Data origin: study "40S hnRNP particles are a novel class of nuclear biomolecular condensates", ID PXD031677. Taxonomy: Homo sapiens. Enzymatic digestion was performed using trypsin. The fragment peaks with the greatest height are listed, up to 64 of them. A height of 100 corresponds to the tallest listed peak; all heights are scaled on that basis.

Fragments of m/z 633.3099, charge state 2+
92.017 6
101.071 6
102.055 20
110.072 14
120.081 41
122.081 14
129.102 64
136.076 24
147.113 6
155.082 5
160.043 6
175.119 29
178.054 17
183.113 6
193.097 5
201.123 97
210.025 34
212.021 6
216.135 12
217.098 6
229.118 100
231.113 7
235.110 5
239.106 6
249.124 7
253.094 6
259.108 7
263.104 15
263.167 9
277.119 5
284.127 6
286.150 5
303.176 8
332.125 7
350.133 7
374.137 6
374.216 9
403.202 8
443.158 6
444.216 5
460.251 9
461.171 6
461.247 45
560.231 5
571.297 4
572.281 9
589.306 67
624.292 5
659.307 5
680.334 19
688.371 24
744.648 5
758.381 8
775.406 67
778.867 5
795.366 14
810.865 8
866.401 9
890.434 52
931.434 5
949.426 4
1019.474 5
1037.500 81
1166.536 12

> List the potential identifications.
VEFDSVQSAQR - 0.99

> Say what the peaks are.
175.119 [y1], 303.176 [y2], 374.216 [y3], 461.247 [y4], 589.306 [y5], 688.371 [y6], 775.406 [y7], 890.434 [y8], 1037.500 [y9], 1166.536 [y10], 229.118 [b2], 286.150 [y2-NH3], 444.216 [y4-NH3], 571.297 [y5-H2O], 572.281 [y5-NH3], 758.381 [y7-NH3], 560.231 [b5-H2O], 659.307 [b6-H2O], 201.123 [a2], 249.124 [internal EF-CO], 259.108 [internal EF-H2O], 263.104 [internal FD], 277.119 [internal EF], 332.125 [internal FDS-H2O], 350.133 [internal FDS], 101.071 [imm Q], 102.055 [imm E], 120.081 [imm F]

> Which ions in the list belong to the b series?
b2.

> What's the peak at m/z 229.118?
That peak, m/z 229.118, is b2: the first 2 residues (VE), charge 1+.